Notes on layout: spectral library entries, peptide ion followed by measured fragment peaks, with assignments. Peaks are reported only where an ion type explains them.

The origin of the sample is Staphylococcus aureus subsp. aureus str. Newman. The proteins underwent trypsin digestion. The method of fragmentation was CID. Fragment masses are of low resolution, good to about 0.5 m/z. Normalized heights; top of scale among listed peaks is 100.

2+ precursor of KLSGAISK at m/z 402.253
  mz 129.1, abundance 29, ann y1-H2O
  mz 147.1, abundance 3, ann y1
  mz 225.2, abundance 6, ann b2-NH3
  mz 234.1, abundance 7, ann y2
  mz 242.3, abundance 5, ann b2
  mz 475.3, abundance 6, ann y5
  mz 562.3, abundance 91, ann y6
  mz 563.4, abundance 9, ann y6 iso1
  mz 570.4, abundance 10, ann b6
  mz 675.4, abundance 100, ann y7
  mz 676.4, abundance 13, ann y7 iso1
Chance of being right: 99%

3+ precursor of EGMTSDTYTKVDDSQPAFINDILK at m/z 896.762
  mz 401.2, abundance 3, ann b4-H2O
  mz 516.0, abundance 20, ann y9++
  mz 602.4, abundance 7, ann y5
  mz 704.3, abundance 3, ann b7-H2O
  mz 715.5, abundance 9, ann y6
  mz 757.2, abundance 9, ann b14-H2O++ or b14-NH3++
  mz 821.0, abundance 20, ann b15-H2O++
  mz 829.8, abundance 12, ann b15++
  mz 862.6, abundance 12, ann y7
  mz 863.6, abundance 6, ann y7 iso1
  mz 885.4, abundance 3, ann b8
  mz 933.7, abundance 5, ann y8
  mz 986.4, abundance 2, ann b9
  mz 1030.7, abundance 100, ann y9
  mz 1031.6, abundance 29, ann y9 iso1
  mz 1092.3, abundance 12, ann y19++ or b20-H2O++
  mz 1186.3, abundance 14, ann y21++
  mz 1195.6, abundance 4, ann b11-H2O
  mz 1196.7, abundance 3, ann b11-H2O iso1
  mz 1213.6, abundance 3, ann b11
  mz 1245.7, abundance 3, ann y11
  mz 1310.6, abundance 3, ann b12-H2O
  mz 1328.7, abundance 3, ann b12
  mz 1530.7, abundance 3, ann b14
  mz 1640.8, abundance 4, ann b15-H2O
  mz 1641.8, abundance 2, ann b15-H2O iso1
  mz 1658.8, abundance 9, ann b15
  mz 1659.8, abundance 2, ann b15 iso1
Chance of being right: 99%

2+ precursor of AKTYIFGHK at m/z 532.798
  mz 200.2, abundance 9, ann b2
  mz 283.3, abundance 2, ann b3-H2O
  mz 301.2, abundance 2, ann b3
  mz 341.3, abundance 2, ann y3
  mz 446.4, abundance 2, ann b4-H2O
  mz 464.3, abundance 2, ann b4
  mz 470.3, abundance 2, ann y4-H2O
  mz 488.3, abundance 9, ann y4
  mz 489.4, abundance 2, ann y4 iso1
  mz 497.5, abundance 5, ann y8++
  mz 523.9, abundance 100, ann parent-H2O++
  mz 559.3, abundance 6, ann b5-H2O
  mz 577.4, abundance 3, ann b5
  mz 601.3, abundance 5, ann y5
  mz 724.5, abundance 2, ann b6
  mz 764.5, abundance 11, ann y6
  mz 765.5, abundance 6, ann y6 iso1
  mz 847.5, abundance 15, ann y7-H2O
  mz 865.5, abundance 35, ann y7
  mz 866.5, abundance 9, ann y7 iso1
  mz 890.6, abundance 4, ann a8
  mz 918.6, abundance 6, ann b8
  mz 919.6, abundance 1, ann b8 iso1
Chance of being right: 99%

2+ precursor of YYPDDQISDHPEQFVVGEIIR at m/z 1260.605
  mz 587.4, abundance 5, ann y5
  mz 686.4, abundance 7, ann y6
  mz 764.3, abundance 2, ann b6-H2O
  mz 782.4, abundance 2, ann b6
  mz 785.5, abundance 7, ann y7
  mz 870.1, abundance 4, ann y15++
  mz 877.5, abundance 2, ann b7-H2O
  mz 878.5, abundance 2, ann b7-NH3
  mz 895.4, abundance 6, ann b7
  mz 925.3, abundance 16, ann y16-H2O++
  mz 932.7, abundance 10, ann y8
  mz 934.1, abundance 17, ann y16++
  mz 982.6, abundance 2, ann b8
  mz 991.7, abundance 21, ann y17++
  mz 1043.7, abundance 2, ann y9-NH3
  mz 1060.7, abundance 12, ann y9
  mz 1061.8, abundance 2, ann y9 iso1
  mz 1088.8, abundance 24, ann y19-H2O++
  mz 1097.7, abundance 96, ann b9 or y19++
  mz 1179.3, abundance 3, ann y20++
  mz 1189.6, abundance 4, ann y10
  mz 1206.6, abundance 15, ann a10
  mz 1216.6, abundance 2, ann b10-H2O
  mz 1234.7, abundance 27, ann b10
  mz 1235.6, abundance 10, ann b10 iso1
  mz 1269.8, abundance 2, ann y11-NH3
  mz 1286.8, abundance 100, ann y11
  mz 1287.8, abundance 24, ann y11 iso1
  mz 1331.7, abundance 2, ann b11
  mz 1332.7, abundance 2, ann b11 iso1
  mz 1405.9, abundance 2, ann y12-H2O
  mz 1406.8, abundance 3, ann y12-NH3
  mz 1423.8, abundance 48, ann y12
  mz 1424.9, abundance 10, ann y12 iso1
  mz 1539.0, abundance 8, ann y13
  mz 1588.9, abundance 3, ann b13
  mz 1608.9, abundance 7, ann y14-NH3
  mz 1626.0, abundance 35, ann y14
  mz 1627.0, abundance 5, ann y14 iso1
  mz 1735.9, abundance 5, ann b14
  mz 1737.0, abundance 2, ann b14 iso1
  mz 1739.1, abundance 7, ann y15
  mz 1739.9, abundance 2, ann y15 iso1
  mz 1834.9, abundance 5, ann b15
  mz 1850.1, abundance 3, ann y16-NH3
  mz 1867.1, abundance 4, ann y16
  mz 1934.0, abundance 8, ann b16
  mz 1934.9, abundance 3, ann b16 iso1
Chance of being right: 99%